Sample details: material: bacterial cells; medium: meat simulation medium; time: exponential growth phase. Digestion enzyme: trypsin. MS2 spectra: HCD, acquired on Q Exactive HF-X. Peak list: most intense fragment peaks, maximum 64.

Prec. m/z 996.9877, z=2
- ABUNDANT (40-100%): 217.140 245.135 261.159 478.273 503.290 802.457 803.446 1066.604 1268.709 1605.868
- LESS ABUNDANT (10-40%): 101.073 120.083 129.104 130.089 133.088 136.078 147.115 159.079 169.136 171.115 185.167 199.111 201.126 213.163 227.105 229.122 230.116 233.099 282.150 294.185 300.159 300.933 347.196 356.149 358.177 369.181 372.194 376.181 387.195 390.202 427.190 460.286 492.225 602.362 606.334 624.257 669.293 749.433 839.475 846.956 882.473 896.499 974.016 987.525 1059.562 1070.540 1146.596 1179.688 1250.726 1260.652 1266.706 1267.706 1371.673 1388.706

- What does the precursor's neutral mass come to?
  1991.961 Da; that is (m/z − 1.00728) times 2.

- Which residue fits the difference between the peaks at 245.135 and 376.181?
  Gap 131.046: methionine (M), residue mass 131.040.

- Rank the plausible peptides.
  {"LMMTQQNSYFFVLENK": "90%"}

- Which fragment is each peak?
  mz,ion
101.073,imm Q
120.083,imm F
129.104,y1-H2O
130.089,y1-NH3
136.078,imm Y
147.115,y1
217.140,a2
245.135,b2
261.159,y2
358.177,int(TQQ)
372.194,y3-H2O
376.181,b3
390.202,y3
503.290,y4
602.362,y5
749.433,y6
896.499,y7
1059.562,y8
1146.596,y9
1260.652,y10
1371.673,y11-NH3
1388.706,y11
Probably mixed in: EVASPEEALAGVHEILAEK, 2+, precursor 996.53. Ions: b2 229.122, b3 300.159, y3 347.196, b4 387.195, y4 460.286, y7 839.475, y10 1066.604, y11 1179.688, y12 1250.726, y15 1605.868